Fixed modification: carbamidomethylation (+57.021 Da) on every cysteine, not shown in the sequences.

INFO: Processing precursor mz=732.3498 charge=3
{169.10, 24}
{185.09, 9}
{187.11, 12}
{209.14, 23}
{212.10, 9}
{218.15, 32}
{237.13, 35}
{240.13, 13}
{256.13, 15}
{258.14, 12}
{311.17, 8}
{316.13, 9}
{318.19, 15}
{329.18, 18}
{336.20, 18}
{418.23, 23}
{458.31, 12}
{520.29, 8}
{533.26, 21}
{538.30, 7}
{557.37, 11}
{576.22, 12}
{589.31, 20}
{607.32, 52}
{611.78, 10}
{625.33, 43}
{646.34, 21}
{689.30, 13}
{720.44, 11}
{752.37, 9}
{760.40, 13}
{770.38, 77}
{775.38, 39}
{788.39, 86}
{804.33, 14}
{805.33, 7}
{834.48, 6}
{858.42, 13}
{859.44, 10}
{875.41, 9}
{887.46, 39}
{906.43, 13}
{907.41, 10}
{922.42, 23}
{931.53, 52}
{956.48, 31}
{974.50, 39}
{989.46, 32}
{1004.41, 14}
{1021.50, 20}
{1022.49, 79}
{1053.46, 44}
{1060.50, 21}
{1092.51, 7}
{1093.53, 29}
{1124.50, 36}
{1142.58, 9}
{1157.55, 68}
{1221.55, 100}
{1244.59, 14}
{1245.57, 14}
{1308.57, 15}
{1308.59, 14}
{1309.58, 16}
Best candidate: HVVTTSYVSPAMM(ox)ELDAEAK
P(correct): 65%
Other contenders: HVVTTSYVSPAM(ox)MELDAEAK (30%)
Localization is not certain.
Labelled peaks (top candidate): 169.10 internal PA, 185.09 internal SP, 187.11 internal VS, 209.14 a2+, 218.15 y2+, 237.13 b2+, 256.13 internal SPA, 318.19 b3-H2O+, 329.18 y3-H2O+, 336.20 b3+, 418.23 y4+, 520.29 b5-H2O+, 533.26 y5+, 538.30 b5+, 576.22 internal PAMM(ox)E, 607.32 b6-H2O+, 625.33 b6+, 646.34 y6+, 689.30 internal PAMM(ox)EL, 760.40 a7+, 770.38 b7-H2O+, 775.38 y7+, 788.39 b7+, 858.42 y8-CH4SO+, 887.46 b8+, 922.42 y8+, 956.48 b9-H2O+, 974.50 b9+, 989.46 b18++, 1053.46 y9+, 1060.50 y10-CH4SO+, 1124.50 y10+, 1142.58 b11+, 1157.55 y11-CH4SO+, 1221.55 y11+, 1244.59 y12-CH4SO+, 1308.59 y12+

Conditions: The sample was prepared from Sordaria macrospora. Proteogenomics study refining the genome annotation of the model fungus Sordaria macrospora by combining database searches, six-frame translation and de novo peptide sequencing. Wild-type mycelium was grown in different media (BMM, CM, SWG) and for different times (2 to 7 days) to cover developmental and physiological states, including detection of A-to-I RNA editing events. Conditions of this sample: strain: R19027 (wild type); genotype: wild type; genome: PRJNA391581; material: mycelium; time: 7 days; medium: BMM liquid medium; method: trypsin digestion, pH 8. Digest: trypsin.